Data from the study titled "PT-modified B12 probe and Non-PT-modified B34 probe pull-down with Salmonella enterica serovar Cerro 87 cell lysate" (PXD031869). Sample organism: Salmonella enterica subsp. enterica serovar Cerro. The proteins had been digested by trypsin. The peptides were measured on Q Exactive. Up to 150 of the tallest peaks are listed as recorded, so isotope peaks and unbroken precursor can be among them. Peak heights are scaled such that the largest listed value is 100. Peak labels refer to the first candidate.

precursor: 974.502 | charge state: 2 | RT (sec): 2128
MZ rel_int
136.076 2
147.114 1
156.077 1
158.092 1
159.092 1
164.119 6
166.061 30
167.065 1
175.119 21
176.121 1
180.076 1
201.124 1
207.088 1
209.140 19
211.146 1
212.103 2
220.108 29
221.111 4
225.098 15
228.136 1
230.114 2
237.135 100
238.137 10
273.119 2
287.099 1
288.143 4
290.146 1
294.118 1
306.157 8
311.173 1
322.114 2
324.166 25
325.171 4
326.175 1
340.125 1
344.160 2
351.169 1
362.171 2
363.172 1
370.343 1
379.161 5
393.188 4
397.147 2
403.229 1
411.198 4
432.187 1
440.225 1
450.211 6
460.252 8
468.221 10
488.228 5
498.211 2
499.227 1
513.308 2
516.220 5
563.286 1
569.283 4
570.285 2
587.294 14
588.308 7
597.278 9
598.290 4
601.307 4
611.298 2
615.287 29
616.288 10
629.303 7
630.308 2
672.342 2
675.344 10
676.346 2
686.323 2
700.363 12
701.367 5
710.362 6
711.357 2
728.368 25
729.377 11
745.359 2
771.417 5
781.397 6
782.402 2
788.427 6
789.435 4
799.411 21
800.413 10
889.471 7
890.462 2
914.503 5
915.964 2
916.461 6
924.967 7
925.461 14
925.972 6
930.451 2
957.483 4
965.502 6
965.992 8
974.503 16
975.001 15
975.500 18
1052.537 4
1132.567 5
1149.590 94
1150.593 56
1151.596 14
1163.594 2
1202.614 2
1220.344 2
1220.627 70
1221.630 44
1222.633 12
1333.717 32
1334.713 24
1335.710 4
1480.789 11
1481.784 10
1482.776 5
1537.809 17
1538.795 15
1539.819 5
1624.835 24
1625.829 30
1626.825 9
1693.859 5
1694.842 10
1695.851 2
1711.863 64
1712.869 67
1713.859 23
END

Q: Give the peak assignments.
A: y1 +R (175.119); y2 +D (290.146); y3 +L (403.229); y4 +G (460.252); y5 +Q (588.308); y6 +S (675.344); y7 +L (788.427); y8 +T (889.471); y9 +Y (1052.537); y10 +P (1149.590); y11 +A (1220.627); y12 +I (1333.717); y13 +F (1480.789); y14 +G (1537.809); y15 +S (1624.835); y16 +S (1711.863); y17²⁺ +H (924.967); b2 +VH (237.135); b3 +S (324.166); b4 +S (411.198); b5 +G (468.221); b6 +F (615.287); b7 +I (728.368); b8 +A (799.411); y1-NH3 (158.092); y2-NH3 (273.119); y10-NH3 (1132.567); y11-H2O (1202.614); y16-H2O (1693.859); y16-NH3 (1694.842); y17-H2O²⁺ (915.964); y17-NH3²⁺ (916.461); b3-H2O (306.157); b4-H2O (393.188); b5-H2O (450.211); b6-H2O (597.278); b7-H2O (710.362); b8-H2O (781.397); a2 (209.140); a5 (440.225); a6 (587.294); a8 (771.417); precursor-H2O²⁺ (965.502); precursor-NH3²⁺ (965.992); precursor²⁺ (974.503); internal LS (201.124); internal HS-H2O (207.088); internal HS (225.098); internal PYT-H2O (344.160); internal PYT (362.171); internal SSGF (379.161); immonium Y (136.076); y1+i (176.121); b2+i (238.137); b3+i (325.171); b3+2i (326.175); b6+i (616.288); y6+i (676.346); b7+i (729.377); b8-H2O+i (782.402); y7+i (789.435); b8+i (800.413); y17²⁺+i (925.461); precursor²⁺+i (975.001); precursor²⁺+2i (975.500); y10+i (1150.593); y10+2i (1151.596); y11+i (1221.630); y11+2i (1222.633); y12+i (1334.713); y12+2i (1335.710); y13+i (1481.784); y13+2i (1482.776); y15+i (1625.829); y15+2i (1626.825); y16-NH3+i (1695.851); y16+i (1712.869); y16+2i (1713.859)

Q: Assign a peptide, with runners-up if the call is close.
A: VHSSGFIAPYTLSQGLDR (firm, 99%)